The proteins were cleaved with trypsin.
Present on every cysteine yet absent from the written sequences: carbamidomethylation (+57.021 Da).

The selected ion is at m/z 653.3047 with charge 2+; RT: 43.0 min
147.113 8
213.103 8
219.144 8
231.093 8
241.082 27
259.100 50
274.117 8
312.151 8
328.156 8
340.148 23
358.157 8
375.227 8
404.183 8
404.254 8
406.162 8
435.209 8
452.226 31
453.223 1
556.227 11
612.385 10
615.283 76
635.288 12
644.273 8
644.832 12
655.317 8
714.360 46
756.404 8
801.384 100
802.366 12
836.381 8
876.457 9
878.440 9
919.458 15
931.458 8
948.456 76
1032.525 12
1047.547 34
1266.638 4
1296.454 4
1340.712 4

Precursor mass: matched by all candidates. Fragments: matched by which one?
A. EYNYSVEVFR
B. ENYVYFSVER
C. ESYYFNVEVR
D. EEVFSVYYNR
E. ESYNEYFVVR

Final answer: D, EEVFSVYYNR.

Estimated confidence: 99%
Labelled peaks: {"801.38": "y6", "948.46": "y7", "615.28": "y4", "714.36": "y5", "452.23": "y3", "241.08": "b2-H2O", "340.15": "b3-H2O", "836.38": "b7-H2O", "358.16": "b3"}